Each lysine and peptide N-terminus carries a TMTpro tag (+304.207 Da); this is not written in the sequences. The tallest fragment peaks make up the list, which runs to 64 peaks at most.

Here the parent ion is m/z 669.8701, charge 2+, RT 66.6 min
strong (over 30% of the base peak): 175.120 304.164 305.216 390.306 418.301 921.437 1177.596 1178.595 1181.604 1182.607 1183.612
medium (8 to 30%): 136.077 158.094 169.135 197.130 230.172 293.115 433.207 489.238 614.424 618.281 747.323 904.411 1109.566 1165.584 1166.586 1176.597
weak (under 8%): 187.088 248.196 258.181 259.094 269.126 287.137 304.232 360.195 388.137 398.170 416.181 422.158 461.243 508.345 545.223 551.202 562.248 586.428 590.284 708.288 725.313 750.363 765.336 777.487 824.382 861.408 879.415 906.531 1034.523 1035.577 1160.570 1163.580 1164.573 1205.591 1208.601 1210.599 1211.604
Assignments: y1 (175.120); y2 (304.164); y3 (433.207); y4 (562.248); y5 (725.313); y6 (824.382); y7 (921.437); b1 (418.301); b3 (614.424); b4 (777.487); b5 (906.531); b6 (1035.577); y1-NH3 (158.094); y2-NH3 (287.137); y3-NH3 (416.181); y4-NH3 (545.223); y5-NH3 (708.288); y7-NH3 (904.411); a1 (390.306); a3 (586.428); internal PV-CO (169.135); internal PV (197.130); internal EE (259.094); internal YE (293.115); internal PVY (360.195); internal EEE (388.137); internal YEE (422.158); internal PVYE (489.238); internal YEEE (551.202); internal PVYEE (618.281); internal PVYEEE (747.323); imm(Y) (136.077); cleaved tag (305.216)
Ranking: {"IPVYEEER": "99%"}
PTMs: only the fixed ones
Monoisotopic mass: 1337.7152 Da
Share of listed intensity explained: 55%
Backbone bonds with an ion: 7 of 7
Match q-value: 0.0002
Protein match: Metal transporter CNNM3 (Cnnm3, Q32NY4)
Taxon: Mus musculus
Observed mass: 1337.726 Da

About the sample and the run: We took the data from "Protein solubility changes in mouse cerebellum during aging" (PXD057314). Organism(s): Mus musculus. Sample conditions: run type: fraction series; material: cerebellum; fraction: 54. Enzyme: trypsin. Acquisition: HCD on Orbitrap Exploris 480.